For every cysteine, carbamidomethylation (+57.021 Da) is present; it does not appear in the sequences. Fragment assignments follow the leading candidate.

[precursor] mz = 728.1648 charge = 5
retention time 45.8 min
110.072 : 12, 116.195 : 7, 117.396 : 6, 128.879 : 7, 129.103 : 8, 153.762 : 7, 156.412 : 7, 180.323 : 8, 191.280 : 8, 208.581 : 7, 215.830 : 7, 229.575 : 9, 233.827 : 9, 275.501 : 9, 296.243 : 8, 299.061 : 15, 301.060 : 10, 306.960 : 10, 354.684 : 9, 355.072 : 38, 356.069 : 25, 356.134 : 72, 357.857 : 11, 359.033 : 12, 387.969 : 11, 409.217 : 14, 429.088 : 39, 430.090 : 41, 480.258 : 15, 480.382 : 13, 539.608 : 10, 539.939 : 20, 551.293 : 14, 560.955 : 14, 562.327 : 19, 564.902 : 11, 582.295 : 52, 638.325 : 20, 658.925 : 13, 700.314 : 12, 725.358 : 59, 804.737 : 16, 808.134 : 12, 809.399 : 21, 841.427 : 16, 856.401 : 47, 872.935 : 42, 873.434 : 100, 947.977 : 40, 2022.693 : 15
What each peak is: 110.07 = imm H, 409.22 = y3, 480.26 = y4, 539.61 = b15^3+, 551.29 = y5, 582.30 = b5, 638.33 = y6, 725.36 = y7, 804.74 = b23^3+, 856.40 = y8, 872.94 = b16^2+
Best match: SKHQTTSTSKPASFQQPLGSNQALGQAMSSAAAYR (confidence 90%)
Monoisotopic mass: 3635.7751 Da | Error: +3.5 ppm | Cleavages seen: 10 of 34 | Neutral mass: 3635.788 Da | Residues the ladder does not order: S1-T5, T6-Q15, P17-A23, L24-A27, A33-R35

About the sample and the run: organism=Homo sapiens. Digestion of the proteins employed trypsin. Fragmentation | HCD.